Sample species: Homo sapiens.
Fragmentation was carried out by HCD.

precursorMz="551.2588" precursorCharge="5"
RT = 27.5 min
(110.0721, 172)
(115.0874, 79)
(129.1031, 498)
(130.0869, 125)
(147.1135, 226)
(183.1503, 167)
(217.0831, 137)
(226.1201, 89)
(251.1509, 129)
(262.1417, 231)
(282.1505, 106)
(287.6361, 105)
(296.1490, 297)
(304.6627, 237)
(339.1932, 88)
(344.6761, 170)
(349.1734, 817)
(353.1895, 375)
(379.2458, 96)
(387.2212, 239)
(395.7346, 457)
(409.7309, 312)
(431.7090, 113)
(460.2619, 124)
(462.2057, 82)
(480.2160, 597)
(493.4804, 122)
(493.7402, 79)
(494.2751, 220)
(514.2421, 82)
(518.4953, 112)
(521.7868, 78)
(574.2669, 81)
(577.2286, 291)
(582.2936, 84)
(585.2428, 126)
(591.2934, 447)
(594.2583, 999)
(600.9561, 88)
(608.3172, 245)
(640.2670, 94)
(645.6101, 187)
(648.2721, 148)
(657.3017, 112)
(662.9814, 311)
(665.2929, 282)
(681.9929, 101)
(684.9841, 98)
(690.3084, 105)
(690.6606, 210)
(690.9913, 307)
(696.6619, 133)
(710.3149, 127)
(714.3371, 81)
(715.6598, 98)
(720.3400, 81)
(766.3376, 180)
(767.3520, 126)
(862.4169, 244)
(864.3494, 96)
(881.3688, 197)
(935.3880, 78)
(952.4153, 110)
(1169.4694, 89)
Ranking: {"KLHDNPLTDENKEHEADTANMSDK": 0.99}
PTMs: none; Theoretical neutral mass: 2751.2406 Da; Bond coverage: 16 of 23
Fragment assignments: 147.1135 -> y1 | 262.1417 -> y2 | 349.1734 -> y3 | 480.2160 -> y4 | 594.2583 -> y5 | 665.2929 -> y6 | 766.3376 -> y7 | 881.3688 -> y8 | 952.4153 -> y9 | 645.6101 -> y17³⁺ | 715.6598 -> y19³⁺ | 379.2458 -> b3 | 494.2751 -> b4 | 608.3172 -> b5 | 304.6627 -> b5²⁺ | 353.1895 -> b6²⁺ | 409.7309 -> b7²⁺ | 460.2619 -> b8²⁺ | 582.2936 -> b10²⁺ | 600.9561 -> b15³⁺ | 662.9814 -> b17³⁺ | 696.6619 -> b18³⁺ | 720.3400 -> b19³⁺ | 129.1031 -> y1-H2O | 130.0869 -> y1-NH3 | 462.2057 -> y4-H2O | 577.2286 -> y5-NH3 | 648.2721 -> y6-NH3 | 864.3494 -> y8-NH3 | 935.3880 -> y9-NH3 | 591.2934 -> b5-NH3 | 296.1490 -> b5-NH3²⁺ | 344.6761 -> b6-NH3²⁺ | 217.0831 -> int TD | 251.1509 -> int LH | 110.0721 -> imm H